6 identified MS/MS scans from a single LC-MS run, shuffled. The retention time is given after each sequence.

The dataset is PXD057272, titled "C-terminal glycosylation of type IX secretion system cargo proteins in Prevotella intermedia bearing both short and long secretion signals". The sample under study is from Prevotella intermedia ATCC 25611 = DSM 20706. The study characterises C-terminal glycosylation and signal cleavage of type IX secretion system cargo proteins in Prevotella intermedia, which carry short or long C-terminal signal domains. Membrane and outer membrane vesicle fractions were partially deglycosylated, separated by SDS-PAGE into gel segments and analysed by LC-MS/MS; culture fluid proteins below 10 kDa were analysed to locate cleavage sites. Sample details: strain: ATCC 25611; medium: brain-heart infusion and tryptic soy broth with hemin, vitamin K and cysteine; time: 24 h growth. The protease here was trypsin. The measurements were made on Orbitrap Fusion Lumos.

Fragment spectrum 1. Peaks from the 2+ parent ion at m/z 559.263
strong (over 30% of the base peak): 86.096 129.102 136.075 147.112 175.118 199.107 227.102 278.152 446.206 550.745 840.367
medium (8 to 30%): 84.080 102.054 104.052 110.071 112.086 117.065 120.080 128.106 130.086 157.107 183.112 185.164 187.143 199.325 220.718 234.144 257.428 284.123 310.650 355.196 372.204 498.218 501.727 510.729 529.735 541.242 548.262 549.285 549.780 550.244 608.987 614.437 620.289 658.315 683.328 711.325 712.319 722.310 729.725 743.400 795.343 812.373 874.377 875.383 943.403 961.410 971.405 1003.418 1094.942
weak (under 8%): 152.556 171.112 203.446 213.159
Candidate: RPMYYEMK - very high
Annotated peaks: y1-H2O 129.102; b6 840.367; y1 147.112; p-NH3(2+) 550.745; imm(Y) 136.075; y2 278.152; y7 961.410; a6 812.373; b7 971.405; b4 548.262; y1-NH3 130.086; b5 711.325; y7-H2O 943.403; imm(K-NH3) 84.080; imm(M) 104.052; a5 683.328; imm(E) 102.054; imm(R-NH3) 112.086
Elution time: 24.4 minutes

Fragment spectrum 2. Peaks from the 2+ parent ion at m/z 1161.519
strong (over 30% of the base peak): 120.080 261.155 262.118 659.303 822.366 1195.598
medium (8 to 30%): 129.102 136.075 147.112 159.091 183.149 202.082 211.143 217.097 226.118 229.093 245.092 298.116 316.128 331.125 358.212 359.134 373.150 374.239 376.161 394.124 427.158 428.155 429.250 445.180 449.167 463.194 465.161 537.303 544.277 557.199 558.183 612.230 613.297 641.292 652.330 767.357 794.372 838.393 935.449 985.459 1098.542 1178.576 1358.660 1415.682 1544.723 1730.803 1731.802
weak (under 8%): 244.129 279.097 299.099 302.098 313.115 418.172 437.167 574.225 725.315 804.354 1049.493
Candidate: FNNSEWEGYPLFADDYINK - very high
Annotated peaks: y10 1195.598; b2 262.118; y2 261.155; internal PLFADD 659.303; imm(F) 120.080; y4 537.303; internal PLFAD 544.277; y7 838.393; y5 652.330; y8 985.459; y6 767.357; y12 1415.682; internal EW 316.128; internal PL 211.143; internal PLF 358.212; y3 374.239; imm(Y) 136.075; imm(W) 159.091; b3 376.161; y1-H2O 129.102; internal ADDY 465.161; internal FADD 449.167; y14+i 1731.802; internal EW-H2O 298.116; internal PLFA 429.250; internal NN 229.093; y13 1544.723; b3-NH3 359.134; internal NS 202.082; y10-NH3 1178.576; internal PL-CO 183.149; internal DDY 394.124; b4-H2O 445.180; b2-NH3 245.092; b4 463.194; y11 1358.660; internal WEG 373.150; y1 147.112; y14 1730.803; internal NSE 331.125; y9 1098.542; internal NSE-H2O 313.115; y2-NH3 244.129; b5-H2O 574.225; internal ADD 302.098; internal DY 279.097
Elution time: 51.1 minutes

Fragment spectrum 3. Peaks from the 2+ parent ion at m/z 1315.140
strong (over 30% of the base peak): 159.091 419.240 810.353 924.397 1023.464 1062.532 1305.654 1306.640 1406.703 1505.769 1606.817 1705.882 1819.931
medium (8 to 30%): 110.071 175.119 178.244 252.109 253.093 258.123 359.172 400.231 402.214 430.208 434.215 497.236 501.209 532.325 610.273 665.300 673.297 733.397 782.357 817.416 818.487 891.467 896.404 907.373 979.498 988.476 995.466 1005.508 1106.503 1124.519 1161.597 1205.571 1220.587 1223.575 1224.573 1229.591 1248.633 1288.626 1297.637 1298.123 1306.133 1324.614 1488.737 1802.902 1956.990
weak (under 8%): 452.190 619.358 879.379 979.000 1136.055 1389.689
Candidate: TAWAQDHNVTVTGSVGNGTNSLPFR - very high
Annotated peaks: y16 1606.817; y14 1406.703; y13 1305.654; b8 924.397; y10 1062.532; y3 419.240; y18 1819.931; y15 1505.769; y17 1705.882; b9 1023.464; imm(W) 159.091; b7 810.353; y1 175.119; y3-NH3 402.214; b3 359.172; y11 1161.597; b4 430.208; a7 782.357; y12 1248.633; y19 1956.990; b11-H2O 1205.571; a9 995.466; internal WAQD 501.209; b10-H2O 1106.503; y4 532.325; b6 673.297; b8-NH3 907.373; a8 896.404; y19(2+)+i 979.498; b11+i 1224.573; y8 891.467; y7-NH3 817.416; b11 1223.575; p-H2O(2+) 1306.133; internal DH 253.093; imm(H) 110.071; internal HN 252.109; internal AW 258.123; y9 1005.508; y23-NH3(2+) 1220.587; y6 733.397; y13-NH3 1288.626; b10 1124.519; y18-NH3 1802.902; y9-NH3 988.476; y15-NH3 1488.737; y19(2+) 979.000; y5 619.358; internal AQDH 452.190; y22(2+) 1136.055
Elution time: 39.1 minutes

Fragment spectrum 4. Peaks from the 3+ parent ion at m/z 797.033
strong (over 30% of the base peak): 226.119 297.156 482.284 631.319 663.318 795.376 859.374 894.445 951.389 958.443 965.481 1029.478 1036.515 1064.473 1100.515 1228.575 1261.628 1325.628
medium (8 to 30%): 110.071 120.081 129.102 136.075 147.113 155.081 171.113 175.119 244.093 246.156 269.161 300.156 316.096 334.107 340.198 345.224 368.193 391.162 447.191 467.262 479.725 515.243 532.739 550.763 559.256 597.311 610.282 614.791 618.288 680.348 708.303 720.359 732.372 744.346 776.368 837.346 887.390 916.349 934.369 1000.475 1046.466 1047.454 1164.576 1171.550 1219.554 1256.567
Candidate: LGEM(+15.99)GGFENLPGAAAVDM(+15.99)DHVAR - very high
Annotated peaks: y13(2+) 663.318; y13 1325.628; y13-CH4SO 1261.628; internal PGA 226.119; y7 859.374; y9 1029.478; y8 958.443; b9 951.389; y4 482.284; b10 1064.473; y7-CH4SO 795.376; y13-CH4SO(2+) 631.319; y9-CH4SO 965.481; y8-CH4SO 894.445; internal PGAA 297.156; y10 1100.515; y12 1228.575; y10-CH4SO 1036.515; internal PG 155.081; imm(F) 120.081; internal PGAAA 368.193; b8 837.346; y6 744.346; b10-CH4SO 1000.475; b4 447.191; y12-CH4SO 1164.576; y1 175.119; y6-CH4SO 680.348; b3 300.156; b10-H2O 1046.466; b9-NH3 934.369; b7 708.303; b2 171.113; y2 246.156; b10-NH3 1047.454; y5 597.311; b9-CH4SO 887.390; internal GEM(+15.99) 334.107; y3 345.224; imm(H) 110.071; y11 1171.550; internal EN 244.093; internal PGAAAV 467.262; y10(2+) 550.763; y8(2+) 479.725; y9(2+) 515.243; internal GEM(+15.99)-H2O 316.096; internal FEN 391.162; y12(2+) 614.791
Elution time: 38.5 minutes

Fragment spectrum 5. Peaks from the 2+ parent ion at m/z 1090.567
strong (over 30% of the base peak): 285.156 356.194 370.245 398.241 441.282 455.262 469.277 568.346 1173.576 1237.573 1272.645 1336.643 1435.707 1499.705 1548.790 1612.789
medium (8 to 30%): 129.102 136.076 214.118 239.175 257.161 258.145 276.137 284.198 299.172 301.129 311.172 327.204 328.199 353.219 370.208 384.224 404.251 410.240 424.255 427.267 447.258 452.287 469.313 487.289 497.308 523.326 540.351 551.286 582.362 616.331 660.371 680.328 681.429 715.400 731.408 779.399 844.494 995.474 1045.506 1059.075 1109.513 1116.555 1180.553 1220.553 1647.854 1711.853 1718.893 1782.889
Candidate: LAGGVAVLYVGANSEVEM(+15.99)KEK - very high
Annotated peaks: y11 1237.573; b6 469.277; y11-CH4SO 1173.576; y13 1499.705; y14-CH4SO 1548.790; y13-CH4SO 1435.707; y12-CH4SO 1272.645; y12 1336.643; y14 1612.789; internal AGGV 285.156; b7 568.346; a6 441.282; a5 370.245; b5 398.241; y5 680.328; b4 299.172; a7 540.351; y5-CH4SO 616.331; y1-H2O 129.102; y15 1711.853; b8 681.429; y10 1180.553; y10-CH4SO 1116.555; y4 551.286; y6 779.399; internal AVL 284.198; y15-CH4SO 1647.854; y16 1782.889; y9 1109.513; imm(Y) 136.076; y6-CH4SO 715.400; y16-CH4SO 1718.893; y4-CH4SO 487.289; y8 995.474; internal GGV 214.118; internal M(+15.99)K 276.137; internal AVLY 447.258; y3 404.251; b9 844.494; y2-H2O 258.145; y11-NH3 1220.553; internal GVAV 327.204
Elution time: 37.7 minutes

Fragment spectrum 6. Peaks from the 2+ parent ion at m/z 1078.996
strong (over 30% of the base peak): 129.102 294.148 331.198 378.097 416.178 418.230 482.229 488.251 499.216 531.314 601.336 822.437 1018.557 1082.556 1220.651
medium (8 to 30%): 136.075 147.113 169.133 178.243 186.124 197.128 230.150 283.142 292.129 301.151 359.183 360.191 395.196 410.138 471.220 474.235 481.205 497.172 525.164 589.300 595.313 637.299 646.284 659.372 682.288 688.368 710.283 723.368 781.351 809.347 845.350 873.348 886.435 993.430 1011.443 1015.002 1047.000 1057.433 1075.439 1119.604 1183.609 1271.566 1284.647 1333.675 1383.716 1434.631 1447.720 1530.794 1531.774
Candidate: GKDDM(+15.99)FYTTPVYQLSTM(+15.99)K - very high
Annotated peaks: y9-CH4SO 1018.557; y1-H2O 129.102; y4-CH4SO 418.230; y4 482.229; y11-CH4SO 1220.651; y9 1082.556; y7-CH4SO 822.437; b5-CH4SO 499.216; y3-CH4SO 331.198; internal DDM(+15.99) 378.097; y5-CH4SO 531.314; b4 416.178; y2 294.148; internal PVYQ 488.251; internal PVYQL 601.336; b3 301.151; y12-CH4SO 1383.716; y3 395.196; b6-CH4SO 646.284; a6 682.288; y10-CH4SO 1119.604; imm(Y) 136.075; b7-CH4SO 809.347; b9 1075.439; b2 186.124; y11 1284.647; y2-CH4SO 230.150; y5 595.313; y7 886.435; internal PVY 360.191; y1 147.113; p-CH4SO(2+) 1047.000; b3-H2O 283.142; y6-CH4SO 659.372; b6 710.283; b11 1271.566; y10 1183.609; y12 1447.720; b9-CH4SO 1011.443; internal PVYQLS 688.368; internal DDM(+15.99)F 525.164; a7 845.350; b12 1434.631; y13-CH4SO 1530.794; y6 723.368; b7 873.348; internal DM(+15.99)F 410.138; b9-H2O 1057.433
Elution time: 37.5 minutes